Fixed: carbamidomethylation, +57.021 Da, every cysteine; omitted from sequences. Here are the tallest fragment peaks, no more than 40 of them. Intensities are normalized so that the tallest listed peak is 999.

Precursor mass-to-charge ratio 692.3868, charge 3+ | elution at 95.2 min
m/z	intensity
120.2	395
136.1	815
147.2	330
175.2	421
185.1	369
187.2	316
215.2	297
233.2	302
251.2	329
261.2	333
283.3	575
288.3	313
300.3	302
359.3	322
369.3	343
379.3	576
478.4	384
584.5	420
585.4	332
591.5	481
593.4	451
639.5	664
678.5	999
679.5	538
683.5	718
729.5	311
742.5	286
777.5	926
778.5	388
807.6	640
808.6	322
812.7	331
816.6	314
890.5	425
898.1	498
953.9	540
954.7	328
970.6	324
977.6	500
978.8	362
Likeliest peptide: LHIFQPAYQSLVSLVGFR
Posterior probability: 0.99
Not ruled out: none in contention
Mods: none | Chemical formula: C99H151N25O24 | Calculated mass: 2074.1364 Da | Precursor error: +1.1 ppm | Cleavages seen: 12 of 17 | Neutral mass: 2074.139 Da | Stretches of unproven order: L1-H2, I3-Q5, P6-A7, G16-F17
Matched peaks:
y1 175.2
y3 379.3
y4 478.4
y5 591.5
y6 678.5
y7 777.5
y8 890.5
y9 977.6
b2 251.2
b5 639.5
b7 807.6
b8 970.6
b10²⁺ 593.4
b13²⁺ 742.5
imm(F) 120.2
imm(Y) 136.1
y6 isotope 679.5
y7 isotope 778.5
b7 isotope 808.6
y9 isotope 978.8

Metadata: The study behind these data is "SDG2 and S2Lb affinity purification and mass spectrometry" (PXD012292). Sample organism: Arabidopsis thaliana. Protease for the digest: trypsin. For these measurements the instrument was Orbitrap Fusion. MS2 resolution: low (0.5 m/z tolerance).